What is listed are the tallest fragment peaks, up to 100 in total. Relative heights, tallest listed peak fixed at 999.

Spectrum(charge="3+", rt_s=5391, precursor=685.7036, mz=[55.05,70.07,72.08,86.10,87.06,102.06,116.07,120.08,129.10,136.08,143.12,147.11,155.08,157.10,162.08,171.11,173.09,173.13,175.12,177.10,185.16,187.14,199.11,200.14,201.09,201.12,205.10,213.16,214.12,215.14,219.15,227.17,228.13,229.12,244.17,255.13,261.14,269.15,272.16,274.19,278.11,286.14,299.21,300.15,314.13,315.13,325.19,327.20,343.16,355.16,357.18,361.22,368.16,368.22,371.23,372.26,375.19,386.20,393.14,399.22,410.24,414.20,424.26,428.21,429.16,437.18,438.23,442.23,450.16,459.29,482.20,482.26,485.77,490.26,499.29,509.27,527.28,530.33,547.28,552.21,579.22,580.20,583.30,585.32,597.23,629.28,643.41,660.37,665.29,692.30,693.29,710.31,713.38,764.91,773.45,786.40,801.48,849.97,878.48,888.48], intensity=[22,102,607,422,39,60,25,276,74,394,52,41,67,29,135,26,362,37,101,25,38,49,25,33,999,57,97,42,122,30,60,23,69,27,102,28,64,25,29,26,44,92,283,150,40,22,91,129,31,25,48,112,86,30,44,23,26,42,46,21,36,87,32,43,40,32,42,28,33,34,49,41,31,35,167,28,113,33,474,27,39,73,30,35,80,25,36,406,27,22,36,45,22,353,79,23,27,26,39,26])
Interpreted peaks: 147.11: y1 +K, 244.17: y2 +P, 372.26: y3 +K, 459.29: y4 +S, 530.33: y5 +A, 643.41: y6 +L, 801.48: y8 +SA, 764.91: y15 2+, 849.97: y17 2+ +GI, 878.48: y18 2+ +G, 201.09: b2 +AE, 300.15: b3 +V, 357.18: b4 +G, 414.20: b5 +G, 527.28: b6 +I, 129.10: y1-H2O, 509.27: b6-H2O, 173.09: a2, 272.16: a3, 386.20: a5, 499.29: a6, 143.12: int GI-CO, 157.10: int VG, 171.11: int GI, 173.13: int SI-CO, 185.16: int IV-CO, 199.11: int PT, 201.12: int SI, 213.16: int IV, 214.12: int VGG, 228.13: int GGI, 229.12: int EV, 286.14: int EVG, 314.13: int PTD, 325.19: int GGIP, 327.20: int VGGI, 343.16: int EVGG, 371.23: int IVSA, 429.16: int PTDD, 629.28: int PTDDSI, 70.07: imm(P), 72.08: imm(V), 86.10: imm(L/I), 102.06: imm(E)
Possible identities:
- AEVGGIPTDDSIVSALASKPK | very strong, 99%
Mods: none
Formula: C89H151N23O32
Bonds covered: 12 of 20
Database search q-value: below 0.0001
Protein match: alanine--glyoxylate transaminase (CNAG_07808, J9VIR0)
Location: 118-138
Observed mass: 2054.089 Da
Further peaks fit a co-eluting peptide: FGYNDIIGESVR/2 at m/z 685.34, with 175.12: y1, 205.10: b2, 274.19: y2, 361.22: y3, 368.16: b3, 482.20: b4, 490.26: y4, 547.28: y5, 597.23: b5, 660.37: y6, 710.31: b6, 773.45: y7, 888.48: y8

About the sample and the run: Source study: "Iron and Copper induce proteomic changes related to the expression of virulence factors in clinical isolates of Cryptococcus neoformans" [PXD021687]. organism=Cryptococcus neoformans VNI. The sample: strain: clinical isolate 2807 (VNI); material: cytoplasmic protein extract of yeast cells; medium: minimal medium. Enzymatic digestion was performed using trypsin. MS used: Q Exactive HF.